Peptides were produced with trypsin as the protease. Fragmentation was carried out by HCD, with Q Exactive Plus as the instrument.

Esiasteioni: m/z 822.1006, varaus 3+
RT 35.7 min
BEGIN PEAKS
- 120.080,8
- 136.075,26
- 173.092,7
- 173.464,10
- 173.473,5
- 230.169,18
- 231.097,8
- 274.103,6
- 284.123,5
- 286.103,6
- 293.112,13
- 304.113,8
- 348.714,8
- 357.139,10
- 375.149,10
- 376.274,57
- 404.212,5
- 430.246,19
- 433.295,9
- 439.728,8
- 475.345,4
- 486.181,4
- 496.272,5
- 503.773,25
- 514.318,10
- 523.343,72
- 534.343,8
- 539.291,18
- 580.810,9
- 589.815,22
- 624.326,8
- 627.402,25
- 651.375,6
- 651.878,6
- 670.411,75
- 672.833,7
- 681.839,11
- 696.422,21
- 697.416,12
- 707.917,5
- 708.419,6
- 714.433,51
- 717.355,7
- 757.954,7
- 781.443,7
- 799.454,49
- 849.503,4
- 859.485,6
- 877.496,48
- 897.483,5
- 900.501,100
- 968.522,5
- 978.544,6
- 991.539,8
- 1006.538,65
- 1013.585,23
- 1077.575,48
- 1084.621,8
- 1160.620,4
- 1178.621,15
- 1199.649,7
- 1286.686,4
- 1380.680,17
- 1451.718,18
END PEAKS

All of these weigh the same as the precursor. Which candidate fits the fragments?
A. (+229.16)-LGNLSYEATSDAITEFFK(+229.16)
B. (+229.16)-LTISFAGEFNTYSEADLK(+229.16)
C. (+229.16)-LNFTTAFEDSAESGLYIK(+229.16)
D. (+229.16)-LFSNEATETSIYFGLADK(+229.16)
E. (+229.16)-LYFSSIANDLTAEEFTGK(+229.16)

Option A. b and y ion matches: 18 for A, 1 for B, 2 for C, 1 for D and 3 for E.

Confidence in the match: very high
Matched peaks: 900.501 y5; 670.411 y3; 523.343 y2; 1006.538 b7; 376.274 y1; 714.433 b5; 799.454 y4; 1077.575 b8; 877.496 b6; 136.075 immonium Y; 627.402 b4; 1013.585 y6; 696.422 b5-18; 230.169 tag ion; 1451.718 b12; 1380.680 b11; 1178.621 b9; 293.112 internal-YE; 375.149 internal-ATSD; 514.318 b3; 304.113 internal-TSD; 231.097 internal-TE; 120.080 immonium F; 1084.621 y7; 173.092 internal-AT; 1199.649 y8; 781.443 y4-18; 274.103 internal-SDA; 978.544 a7; 859.485 b6-18; 286.103 internal-TSD-18; 849.503 a6; 1160.620 b9-18; 1286.686 y9